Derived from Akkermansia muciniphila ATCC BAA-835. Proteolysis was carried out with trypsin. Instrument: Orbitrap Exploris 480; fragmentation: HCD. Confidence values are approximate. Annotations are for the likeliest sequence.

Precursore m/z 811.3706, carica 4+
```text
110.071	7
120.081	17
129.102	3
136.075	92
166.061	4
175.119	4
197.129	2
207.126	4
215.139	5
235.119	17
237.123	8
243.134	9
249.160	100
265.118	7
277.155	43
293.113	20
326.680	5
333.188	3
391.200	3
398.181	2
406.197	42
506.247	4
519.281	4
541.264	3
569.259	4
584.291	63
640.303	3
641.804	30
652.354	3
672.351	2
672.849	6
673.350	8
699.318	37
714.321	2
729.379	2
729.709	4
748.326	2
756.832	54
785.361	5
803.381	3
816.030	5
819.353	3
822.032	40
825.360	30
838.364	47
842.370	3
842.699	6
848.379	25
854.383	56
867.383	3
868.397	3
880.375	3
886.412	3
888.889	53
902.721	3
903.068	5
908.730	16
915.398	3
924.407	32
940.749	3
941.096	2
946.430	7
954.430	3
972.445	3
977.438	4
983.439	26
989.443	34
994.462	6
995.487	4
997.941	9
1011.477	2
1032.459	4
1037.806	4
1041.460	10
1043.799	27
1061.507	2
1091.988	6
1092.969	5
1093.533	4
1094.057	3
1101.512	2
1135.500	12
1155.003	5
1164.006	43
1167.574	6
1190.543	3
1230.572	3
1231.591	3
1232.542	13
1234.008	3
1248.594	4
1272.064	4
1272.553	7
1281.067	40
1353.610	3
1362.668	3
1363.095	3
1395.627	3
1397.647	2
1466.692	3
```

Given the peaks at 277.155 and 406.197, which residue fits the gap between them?
A residue mass of 129.043, that of glutamate (E), matches the observed gap of 129.042.

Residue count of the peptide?
Peptide length = 28 residues.

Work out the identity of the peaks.
175.119 (y1 +R) | 333.188 (y3 +TG) | 652.354 (y5 +YR) | 326.680 (y5++) | 391.200 (y6++ +E) | 1011.477 (y8 +TE) | 506.247 (y8++) | 1167.574 (y10 +GV) | 584.291 (y10++) | 641.804 (y11++ +D) | 1397.647 (y12 +D) | 699.318 (y12++) | 756.832 (y13++ +D) | 838.364 (y14++ +Y) | 888.889 (y15++ +T) | 924.407 (y16++ +A) | 997.941 (y17++ +F) | 1041.460 (y18++ +S) | 1091.988 (y19++ +T) | 1135.500 (y20++ +S) | 1164.006 (y21++ +G) | 1232.542 (y22++ +H) | 822.032 (y22+++) | 1281.067 (y23++ +P) | 854.383 (y23+++) | 908.730 (y24+++ +Y) | 946.430 (y25+++ +L) | 989.443 (y26+++ +E) | 1043.799 (y27+++ +Y) | 277.155 (b2 +IY) | 406.197 (b3 +E) | 519.281 (b4 +L) | 1248.594 (b11) | 1466.692 (b13 +FA) | 994.462 (y8-NH3) | 1093.533 (y9-NH3) | 748.326 (y13-NH3++) | 880.375 (y15-NH3++) | 915.398 (y16-H2O++) | 1032.459 (y18-H2O++) | 1155.003 (y21-H2O++) | 1272.064 (y23-H2O++) | 1272.553 (y23-NH3++) | 1230.572 (b11-H2O) | 249.160 (a2) | 207.126 (int PH-CO) | 215.139 (int EL-CO) | 235.119 (int PH) | 237.123 (int TY-CO) | 243.134 (int EL) | 265.118 (int TY) | 293.113 (int YE) | 398.181 (int YPH) | 569.259 (int YELY) | 110.071 (H immonium) | 120.081 (F immonium) | 136.075 (Y immonium)

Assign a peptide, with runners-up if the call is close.
IYELYPHGSTSFATYDDDGVTEEYRTGR (99%)

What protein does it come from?
Glycoside hydrolase family 31 (Amuc_1008, B2UQU9), residues 692 to 719.